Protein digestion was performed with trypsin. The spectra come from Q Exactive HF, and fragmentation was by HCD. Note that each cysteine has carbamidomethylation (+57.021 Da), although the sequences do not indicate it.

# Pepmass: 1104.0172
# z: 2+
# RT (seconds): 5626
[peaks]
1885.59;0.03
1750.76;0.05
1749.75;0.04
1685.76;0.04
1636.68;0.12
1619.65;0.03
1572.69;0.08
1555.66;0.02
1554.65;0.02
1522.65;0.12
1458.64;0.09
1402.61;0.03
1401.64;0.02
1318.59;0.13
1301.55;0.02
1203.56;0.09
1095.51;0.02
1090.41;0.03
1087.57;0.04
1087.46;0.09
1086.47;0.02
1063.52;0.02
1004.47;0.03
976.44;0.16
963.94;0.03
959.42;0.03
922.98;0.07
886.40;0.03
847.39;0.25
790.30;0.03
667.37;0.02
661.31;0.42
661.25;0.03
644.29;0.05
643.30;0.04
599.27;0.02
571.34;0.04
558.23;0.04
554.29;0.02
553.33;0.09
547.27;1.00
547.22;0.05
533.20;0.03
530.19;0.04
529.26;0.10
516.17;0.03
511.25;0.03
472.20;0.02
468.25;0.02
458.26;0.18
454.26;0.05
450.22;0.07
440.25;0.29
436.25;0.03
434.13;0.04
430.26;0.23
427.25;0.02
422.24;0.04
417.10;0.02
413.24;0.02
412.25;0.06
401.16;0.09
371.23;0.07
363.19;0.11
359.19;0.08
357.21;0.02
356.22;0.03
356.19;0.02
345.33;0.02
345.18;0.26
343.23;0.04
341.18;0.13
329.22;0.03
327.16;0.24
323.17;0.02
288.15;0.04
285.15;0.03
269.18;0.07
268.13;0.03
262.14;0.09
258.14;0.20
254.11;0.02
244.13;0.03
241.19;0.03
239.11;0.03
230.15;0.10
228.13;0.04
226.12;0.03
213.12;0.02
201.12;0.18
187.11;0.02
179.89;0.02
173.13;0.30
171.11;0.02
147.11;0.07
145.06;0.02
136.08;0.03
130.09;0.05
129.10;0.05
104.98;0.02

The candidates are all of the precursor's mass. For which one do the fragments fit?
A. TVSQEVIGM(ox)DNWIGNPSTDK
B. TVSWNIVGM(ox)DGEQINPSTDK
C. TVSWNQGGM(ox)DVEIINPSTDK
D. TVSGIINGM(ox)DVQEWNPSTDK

D

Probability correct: 99%
Identified fragments: 129.10 = y1-H2O; 130.09 = y1-NH3; 145.06 = internal SG; 147.11 = y1; 171.11 = internal GI; 173.13 = a2; 187.11 = internal VS; 201.12 = b2; 228.13 = internal IN; 244.13 = y2-H2O; 258.14 = internal SGI; 262.14 = y2; 285.15 = internal ING; 288.15 = b3; 327.16 = b4-H2O; 345.18 = b4; 357.21 = internal VSGI; 363.19 = y3; 371.23 = internal SGII; 401.16 = internal PSTD; 430.26 = a5; 434.13 = internal NGM(ox)D; 440.25 = b5-H2O; 450.22 = y4; 458.26 = b5; 472.20 = internal DVQE; 529.26 = y5-H2O; 547.27 = y5; 553.33 = b6-H2O; 558.23 = internal QEWN; 571.34 = b6; 643.30 = y6-H2O; 644.29 = y6-NH3; 661.31 = y6; 667.37 = b7-H2O; 847.39 = y7; 976.44 = y8; 1004.47 = b10; 1086.47 = y9-H2O; 1087.46 = y9-NH3; 1095.51 = parent-NH3 2+; 1203.56 = y10; 1301.55 = y11-NH3; 1318.59 = y11; 1458.64 = y13-CH4SO; 1522.65 = y13; 1572.69 = y14-CH4SO; 1619.65 = y14-NH3; 1636.68 = y14